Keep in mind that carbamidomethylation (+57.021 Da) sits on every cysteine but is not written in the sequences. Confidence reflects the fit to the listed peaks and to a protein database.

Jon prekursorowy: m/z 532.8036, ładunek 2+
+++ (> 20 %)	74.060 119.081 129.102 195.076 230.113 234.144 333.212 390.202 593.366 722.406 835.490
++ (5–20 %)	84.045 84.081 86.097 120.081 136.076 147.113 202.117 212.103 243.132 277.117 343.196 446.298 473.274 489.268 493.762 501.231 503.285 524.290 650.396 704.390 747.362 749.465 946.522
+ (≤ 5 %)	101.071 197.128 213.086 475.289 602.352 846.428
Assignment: TQIEFIVSK
Estimated confidence: firm
PTMs: none | Calculated mass: 1063.5914 Da | Mass error: +1.2 ppm | Intensity explained: 77% | Bonds covered: 7 of 8 | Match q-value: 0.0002 | Protein match: Ribulose bisphosphate carboxylase small subunit (cbbS, A0A9E4N538) | Protein positions: 35-43 | Precursor neutral mass: 1063.593 Da | Order taken from the database: T1-Q2
Assigned peaks:
- 230.113: b2
- 835.490: y7
- 722.406: y6
- 74.060: a1
- 333.212: y3
- 390.202: internal IEF
- 234.144: y2
- 593.366: y5
- 129.102: y1-H2O
- 473.274: y8-H2O++
- 84.081: Imm-K-NH3
- 86.097: Imm-L/I
- 946.522: y8-NH3
- 147.113: y1
- 503.285: internal IEFI
- 446.298: y4
- 84.045: Imm-E-H2O
- 212.103: b2-H2O
- 120.081: Imm-F
- 489.268: internal EFIV
- 704.390: y6-H2O
- 202.117: a2
- 243.132: internal IE
- 277.117: internal EF
- 343.196: b3
- 524.290: precursor-NH3++
- 213.086: b2-NH3
- 101.071: Imm-Q

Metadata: Conditions of this sample: organism: Loripes orbiculatus with symbionts (Candidatus Thiodiazotropha taylori, Shewanella sp.); material: gill tissue; setting: intertidal seagrass sediment. Proteolytic enzyme: trypsin. Measured on Q Exactive HF (HCD).